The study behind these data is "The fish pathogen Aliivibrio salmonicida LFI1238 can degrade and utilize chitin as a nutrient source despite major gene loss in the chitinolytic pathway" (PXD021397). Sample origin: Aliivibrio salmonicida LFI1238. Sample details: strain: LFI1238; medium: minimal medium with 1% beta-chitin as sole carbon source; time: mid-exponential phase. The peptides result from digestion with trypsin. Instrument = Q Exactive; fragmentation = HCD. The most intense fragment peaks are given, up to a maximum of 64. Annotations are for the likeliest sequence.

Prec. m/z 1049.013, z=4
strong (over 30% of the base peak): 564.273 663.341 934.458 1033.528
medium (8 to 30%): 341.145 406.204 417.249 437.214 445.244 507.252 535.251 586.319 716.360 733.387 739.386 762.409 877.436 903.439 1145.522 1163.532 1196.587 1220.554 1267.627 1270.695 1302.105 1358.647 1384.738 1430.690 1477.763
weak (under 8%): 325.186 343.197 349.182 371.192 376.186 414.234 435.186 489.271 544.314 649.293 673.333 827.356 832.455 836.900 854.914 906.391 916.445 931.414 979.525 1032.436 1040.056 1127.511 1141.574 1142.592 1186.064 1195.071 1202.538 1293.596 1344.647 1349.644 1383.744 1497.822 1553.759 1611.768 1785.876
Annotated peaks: y3 = 349.18, y4 = 406.20, y5 = 507.25, y6 = 564.27, y7 = 663.34, y8 = 762.41, y9 = 877.44, y10 = 934.46, y11 = 1033.53, y12 = 1196.59, y13 = 1267.63, y15 = 1477.76, y15^2+ = 739.39, b4 = 437.21, b6 = 649.29, b8 = 906.39, b11 = 1163.53, b12 = 1220.55, b14 = 1430.69, b16^2+ = 836.90, b17 = 1785.88, b24^2+ = 1302.11, b25^2+ = 1358.65, y10-H2O = 916.45, b10-H2O = 1032.44, b11-H2O = 1145.52, b12-H2O = 1202.54, b24-NH3^2+ = 1293.60, b25-H2O^2+ = 1349.64, int PIN = 325.19, int PDQ = 341.15, int QIE = 371.19, int KDGI = 414.23, int YVGD = 435.19, int PLAY = 445.24, int PLAYV = 544.31
Best match: EGIHPDQEGSIGPINQIEEMQKDGIPLAYVGDVVGTGSSR
Confidence: confident, 99%
Calculated mass: 4192.0383 Da
Bonds covered: 21 of 39
Source protein: Aconitate hydratase B (acnB, B6EL27)
Organism: Aliivibrio salmonicida
Order not shown by the fragments: E1-H4, P5-D6, Q7-E8, G9-I11, P13-I14, N15-Q16, E18-G24, P26-L27, S38-R40